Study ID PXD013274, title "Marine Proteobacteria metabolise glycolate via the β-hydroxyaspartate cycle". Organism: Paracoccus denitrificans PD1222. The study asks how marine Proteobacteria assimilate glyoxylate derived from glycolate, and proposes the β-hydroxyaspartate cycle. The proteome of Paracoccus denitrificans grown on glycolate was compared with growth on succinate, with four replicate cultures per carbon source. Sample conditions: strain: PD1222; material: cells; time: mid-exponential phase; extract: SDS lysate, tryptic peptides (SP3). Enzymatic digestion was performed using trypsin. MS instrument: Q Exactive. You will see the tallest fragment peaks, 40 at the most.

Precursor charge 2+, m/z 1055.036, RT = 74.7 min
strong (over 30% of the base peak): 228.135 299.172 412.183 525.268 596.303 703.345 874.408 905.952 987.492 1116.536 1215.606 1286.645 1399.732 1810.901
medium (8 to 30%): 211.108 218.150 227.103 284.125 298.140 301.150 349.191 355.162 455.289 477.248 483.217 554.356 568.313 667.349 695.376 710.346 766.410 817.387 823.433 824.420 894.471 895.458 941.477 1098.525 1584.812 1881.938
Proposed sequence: VQAPEGQLAVEIGNPEQMAK (99%)
Modifications: none; Explained intensity: 88%; Bond coverage: 14 of 19; Protein match: Protein translocase subunit SecD (secD, A1B1X3); Protein's organism: Paracoccus denitrificans
Assigned peaks:
211.108  b2-NH3
218.150  y2
227.103  int(PE)
228.135  b2
284.125  int(PEG)
298.140  int(APE)
299.172  b3
349.191  y3
355.162  int(PEQ)
412.183  int(PEGQ)
477.248  y4
525.268  b5
596.303  int(PEGQLA)
703.345  y6
710.346  b7
817.387  y7
823.433  b8
874.408  y8
894.471  b9
905.952  y17++
941.477  y18++
987.492  y9
1098.525  y10-H2O
1116.536  y10
1215.606  y11
1286.645  y12
1399.732  y13
1584.812  y15
1810.901  y17
1881.938  y18